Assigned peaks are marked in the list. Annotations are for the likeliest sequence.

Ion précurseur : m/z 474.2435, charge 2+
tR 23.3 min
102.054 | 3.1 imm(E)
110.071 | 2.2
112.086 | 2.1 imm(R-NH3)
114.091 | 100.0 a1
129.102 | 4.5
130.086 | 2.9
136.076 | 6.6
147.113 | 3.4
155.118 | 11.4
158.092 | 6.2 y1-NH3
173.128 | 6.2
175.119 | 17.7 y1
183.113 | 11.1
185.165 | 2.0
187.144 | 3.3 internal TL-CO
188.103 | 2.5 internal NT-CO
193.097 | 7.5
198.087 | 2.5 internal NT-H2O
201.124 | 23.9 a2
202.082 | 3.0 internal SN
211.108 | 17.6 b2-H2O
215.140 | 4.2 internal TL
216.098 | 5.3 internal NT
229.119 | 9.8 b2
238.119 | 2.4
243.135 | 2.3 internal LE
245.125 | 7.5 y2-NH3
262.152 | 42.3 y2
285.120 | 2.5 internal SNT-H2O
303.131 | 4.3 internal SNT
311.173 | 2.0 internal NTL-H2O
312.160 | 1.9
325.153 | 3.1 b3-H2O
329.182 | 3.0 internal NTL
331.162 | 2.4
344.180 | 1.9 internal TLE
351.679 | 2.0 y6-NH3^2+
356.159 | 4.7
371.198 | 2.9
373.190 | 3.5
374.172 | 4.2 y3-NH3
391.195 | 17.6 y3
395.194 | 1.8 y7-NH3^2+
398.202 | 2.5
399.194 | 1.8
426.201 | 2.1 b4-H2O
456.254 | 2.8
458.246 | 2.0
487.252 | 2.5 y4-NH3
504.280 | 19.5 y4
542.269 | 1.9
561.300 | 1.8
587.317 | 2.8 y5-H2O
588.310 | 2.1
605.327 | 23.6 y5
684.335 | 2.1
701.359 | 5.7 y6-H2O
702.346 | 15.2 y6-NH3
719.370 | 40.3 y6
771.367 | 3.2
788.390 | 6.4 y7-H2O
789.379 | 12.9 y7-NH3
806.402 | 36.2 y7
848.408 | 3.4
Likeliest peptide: [Acetyl]-VSNTLESR
Confidence in the match: 0.85
Competing matches: n/a
Modifications: acetylation on the N-terminus
Explained intensity: 82%
Bonds covered: 7 of 7
Residues the ladder does not order: none

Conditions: The origin of the sample is Mus musculus. The study tests whether a peripheral nerve crush injury triggers dystonia-like movement in mice carrying the DYT-TOR1A knock-in mutation, compared with wild-type mice. Cortex, striatum and cerebellum from injured and naive animals were profiled by proteomics as part of a multi-omic analysis. The sample: material: cerebral cortex; treatment: naive (no nerve injury); fraction: 5. Protein digestion was performed with trypsin. MS2 spectra: HCD, acquired on Orbitrap Fusion.